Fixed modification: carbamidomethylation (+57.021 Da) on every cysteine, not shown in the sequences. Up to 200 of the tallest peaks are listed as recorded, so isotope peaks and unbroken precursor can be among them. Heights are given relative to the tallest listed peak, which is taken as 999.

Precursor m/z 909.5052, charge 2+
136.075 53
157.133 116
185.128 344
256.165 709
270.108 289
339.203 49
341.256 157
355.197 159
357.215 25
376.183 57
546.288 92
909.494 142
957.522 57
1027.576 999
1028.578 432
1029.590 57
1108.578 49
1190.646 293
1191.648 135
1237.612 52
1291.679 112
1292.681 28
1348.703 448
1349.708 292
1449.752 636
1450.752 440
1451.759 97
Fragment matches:
y9: 1027.576
y10 +Y: 1190.646
y11 +T: 1291.679
y12 +G: 1348.703
y13 +T: 1449.752
b2 +LA: 185.128
b3 +A: 256.165
a2: 157.133
int(AAIT): 357.215
immonium Y: 136.075
y9 13C: 1028.578
y10 13C: 1191.648
y11 13C: 1292.681
y12 13C: 1349.708
y13 13C: 1450.752
y13 13C2: 1451.759
Possible identities: {"LAAITGTYPELASLLER": 0.90}
Calculated monoisotopic mass: 1816.9935 Da
Precursor mass error: +1.3 ppm
Explained intensity: 82%
From protein: DNA mismatch repair protein MutS (mutS, Q88ME7)
Position in protein: 392-408
Species: Pseudomonas putida
Observed mass: 1816.996 Da
Order not fixed by the main ion series: L1-A2, P9-R17

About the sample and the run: Sample: Pseudomonas putida KT2440. Recorded for this sample: strain: PaW85 (KT2440 isogenic); material: whole cells; genotype: rluA deletion; medium: M9 glucose + casamino acids; time: mid-log phase. Proteolytic enzyme: trypsin. MS/MS acquired on LTQ Orbitrap XL.